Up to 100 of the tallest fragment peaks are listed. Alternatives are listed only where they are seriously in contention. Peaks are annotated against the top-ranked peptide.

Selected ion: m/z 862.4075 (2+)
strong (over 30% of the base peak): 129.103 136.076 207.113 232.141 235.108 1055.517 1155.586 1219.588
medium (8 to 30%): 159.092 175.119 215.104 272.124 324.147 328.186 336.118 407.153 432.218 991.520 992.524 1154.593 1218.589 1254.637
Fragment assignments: y1 at 175.12; y2 at 232.14; y4 at 432.22; y9 at 1055.52; y10 at 1218.59; b2 at 235.11; b4 at 407.15; y9-CH4SO at 991.52; y10-CH4SO at 1154.59; a2 at 207.11; internal DV at 215.10; internal GDV at 272.12; internal YGD at 336.12; imm(Y) at 136.08; y9-CH4SO iso1 at 992.52
Rank 1: AYGDVYSYM[Oxidation]LLAEGR [99%]
Molecular formula: C77H114N18O25S; Calculated mass: 1722.7923 Da; Explained intensity: 70%; Bonds covered: 7 of 14; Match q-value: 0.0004; Stretches of unproven order: A1-Y2, G3-D4, S7-L11, A12-E13

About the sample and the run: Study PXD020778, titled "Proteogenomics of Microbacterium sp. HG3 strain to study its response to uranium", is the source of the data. Biological source: Microbacterium sp. Experimental condition: strain: HG3. The sample was digested using trypsin. For these measurements the instrument was Q Exactive HF.